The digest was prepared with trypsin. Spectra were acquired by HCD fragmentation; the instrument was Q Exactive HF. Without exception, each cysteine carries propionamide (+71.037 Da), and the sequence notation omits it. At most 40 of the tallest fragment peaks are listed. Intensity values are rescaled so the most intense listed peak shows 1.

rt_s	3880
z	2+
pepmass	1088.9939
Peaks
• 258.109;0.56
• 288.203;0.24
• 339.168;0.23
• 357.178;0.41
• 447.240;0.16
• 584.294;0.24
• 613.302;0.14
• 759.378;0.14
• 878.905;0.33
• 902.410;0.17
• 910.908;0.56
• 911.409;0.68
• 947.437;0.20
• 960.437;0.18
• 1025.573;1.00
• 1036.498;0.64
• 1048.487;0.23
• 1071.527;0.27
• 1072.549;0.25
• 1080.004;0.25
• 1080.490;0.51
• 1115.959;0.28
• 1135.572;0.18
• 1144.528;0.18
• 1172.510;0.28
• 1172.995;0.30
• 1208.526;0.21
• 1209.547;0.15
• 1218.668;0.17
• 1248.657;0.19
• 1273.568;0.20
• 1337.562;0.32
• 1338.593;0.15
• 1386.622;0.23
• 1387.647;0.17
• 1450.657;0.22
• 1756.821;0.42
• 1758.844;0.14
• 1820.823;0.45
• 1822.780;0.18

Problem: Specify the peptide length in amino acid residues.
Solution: Length: 17 residues.

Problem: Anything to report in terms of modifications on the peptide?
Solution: Yes, it is modified: oxidation on M10.

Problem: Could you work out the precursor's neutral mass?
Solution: From (m/z − 1.00728) × 2 we get 2175.973 Da.

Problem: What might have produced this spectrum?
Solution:
#1 QEVPSWLENM(+15.99)AYEHHYK (prob. 99%)

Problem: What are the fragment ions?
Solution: y3 at 447.240; y4 at 584.294; y7 at 947.437; y9 at 1208.526; y10 at 1337.562; y11 at 1450.657; y14 at 1820.823; y14++ at 910.908; y15++ at 960.437; b2 at 258.109; b3 at 357.178; y9-CH4SO at 1144.528; y10-CH4SO at 1273.568; y14-CH4SO at 1756.821; y14-CH4SO++ at 878.905; y14-NH3++ at 902.410; b3-H2O at 339.168; parent-H2O++ at 1080.004; parent-NH3++ at 1080.490; PSWLE internal at 613.302; y14++ isotope at 911.409

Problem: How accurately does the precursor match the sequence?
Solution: Theoretical m/z 1088.9915; mass error +2.2 ppm.

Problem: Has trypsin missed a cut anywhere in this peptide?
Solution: There are none.

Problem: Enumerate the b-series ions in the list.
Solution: b2 and b3.

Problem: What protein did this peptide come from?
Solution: ATP-dependent RNA helicase DDX3X (DDX3X, O00571), residues 565 to 581; the same sequence is also encoded elsewhere (other genes: 1).